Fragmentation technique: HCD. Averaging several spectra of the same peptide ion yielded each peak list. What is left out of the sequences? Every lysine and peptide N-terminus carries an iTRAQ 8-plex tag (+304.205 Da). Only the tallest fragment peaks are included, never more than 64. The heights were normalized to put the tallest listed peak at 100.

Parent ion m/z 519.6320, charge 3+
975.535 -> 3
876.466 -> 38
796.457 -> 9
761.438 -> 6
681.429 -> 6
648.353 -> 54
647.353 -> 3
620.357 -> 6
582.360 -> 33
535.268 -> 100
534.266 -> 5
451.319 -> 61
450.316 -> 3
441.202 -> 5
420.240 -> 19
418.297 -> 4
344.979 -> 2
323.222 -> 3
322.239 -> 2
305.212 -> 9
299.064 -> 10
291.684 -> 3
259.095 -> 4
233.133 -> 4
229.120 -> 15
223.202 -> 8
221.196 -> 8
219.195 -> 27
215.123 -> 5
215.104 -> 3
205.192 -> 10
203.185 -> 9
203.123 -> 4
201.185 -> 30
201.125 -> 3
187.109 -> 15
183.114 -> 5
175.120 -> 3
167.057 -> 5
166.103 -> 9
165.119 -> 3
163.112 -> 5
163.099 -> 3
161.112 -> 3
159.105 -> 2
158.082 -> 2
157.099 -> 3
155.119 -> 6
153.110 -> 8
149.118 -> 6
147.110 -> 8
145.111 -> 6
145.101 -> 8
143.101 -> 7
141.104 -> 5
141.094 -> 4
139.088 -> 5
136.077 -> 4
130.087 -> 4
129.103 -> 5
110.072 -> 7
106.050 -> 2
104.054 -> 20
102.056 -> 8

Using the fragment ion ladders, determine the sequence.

The precursor is at m/z 519.6320, its charge is 3+, and its neutral mass is 1555.874 Da.

y ladder, read from the C-terminal end, beginning with water plus a proton (19.018):
y1 451.319: +432.301 = K(+304.21)
y2 582.360: +131.041 = M
y3 681.429: +99.069 = V
y4 796.457: +115.028 = D
Final y -> MH+: 760.42 = an open gap

b-ion ladder, read starting at the N-terminus, from a single proton (1.007):
b1 420.240: +419.233 = D with the terminal +304.21
b2 535.268: +115.028 = D
b3 648.353: +113.085 = L/I
b4 761.438: +113.085 = L/I
b5 876.466: +115.028 = D
b6 975.535: +99.069 = V
Gap from the last b ion to MH+ - H2O: 563.34 = possibly K(+304.21) + M

The matched peptide reads DDIIDVMK and has a calculated mass of 1555.874 Da. The mass differences alone cannot distinguish L from I.

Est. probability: 0.99
Ion assignments: 104.054 [immonium M], 187.109 [internal DV-CO], 201.125 [internal DI-CO], 215.104 [internal DV], 229.120 [internal DI], 291.684 [y2 2+], 305.212 [cleaved tag], 420.240 [b1], 451.319 [y1], 535.268 [b2], 582.360 [y2], 620.357 [a3], 648.353 [b3], 681.429 [y3], 761.438 [b4], 796.457 [y4], 876.466 [b5], 975.535 [b6]